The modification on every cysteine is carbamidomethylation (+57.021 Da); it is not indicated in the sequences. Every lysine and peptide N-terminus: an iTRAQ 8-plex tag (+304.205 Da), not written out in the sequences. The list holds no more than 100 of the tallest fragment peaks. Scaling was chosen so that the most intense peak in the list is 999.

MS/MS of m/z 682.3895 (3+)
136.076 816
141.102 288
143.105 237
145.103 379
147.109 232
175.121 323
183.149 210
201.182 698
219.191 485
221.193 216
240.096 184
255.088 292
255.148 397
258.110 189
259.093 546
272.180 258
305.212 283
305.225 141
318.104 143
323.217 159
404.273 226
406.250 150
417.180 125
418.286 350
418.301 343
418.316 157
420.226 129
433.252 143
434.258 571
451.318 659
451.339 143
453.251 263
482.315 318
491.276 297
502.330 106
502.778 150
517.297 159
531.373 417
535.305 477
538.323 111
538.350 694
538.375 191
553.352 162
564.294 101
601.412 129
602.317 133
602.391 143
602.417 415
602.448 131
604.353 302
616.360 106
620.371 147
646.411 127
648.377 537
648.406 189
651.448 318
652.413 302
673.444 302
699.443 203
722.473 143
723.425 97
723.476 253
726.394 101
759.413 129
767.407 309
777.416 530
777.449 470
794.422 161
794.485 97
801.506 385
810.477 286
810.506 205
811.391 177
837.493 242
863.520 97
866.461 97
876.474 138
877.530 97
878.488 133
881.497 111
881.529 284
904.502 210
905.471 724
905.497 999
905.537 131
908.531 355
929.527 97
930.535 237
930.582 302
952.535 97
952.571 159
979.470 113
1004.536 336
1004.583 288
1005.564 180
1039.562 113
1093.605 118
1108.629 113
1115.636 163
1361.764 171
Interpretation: LLAAQEYAASAGLPIPR
Posterior probability: 99%
PTMs: only the fixed ones
Chemical formula: C86[13C]7H153N24[15N]O26
Monoisotopic mass: 2044.1624 Da
Precursor mass error: -7.7 ppm
Cleavages seen: 12 of 16
Neutral mass: 2044.147 Da
Peaks accounted for:
| m/z | ion |
|---|---|
| 175.121 | y1 |
| 482.315 | y4 |
| 652.413 | y6 |
| 810.477 | y8 |
| 881.529 | y9 |
| 952.571 | y10 |
| 1115.636 | y11 |
| 418.301 | b1 |
| 531.373 | b2 |
| 602.417 | b3 |
| 673.444 | b4 |
| 801.506 | b5 |
| 1093.605 | b7 |
| 255.148 | y2-NH3 |
| 863.520 | y9-H2O |
| 136.076 | immonium Y |
| 305.212 | cleaved tag |

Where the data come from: Species sampled: Arachis hypogaea. Recorded for this sample: run type: fraction series; material: shell; extract: high-pH reversed-phase peptide fraction; itraq channels: mixed treatment conditions. Digested with trypsin. Data acquired on TripleTOF 5600.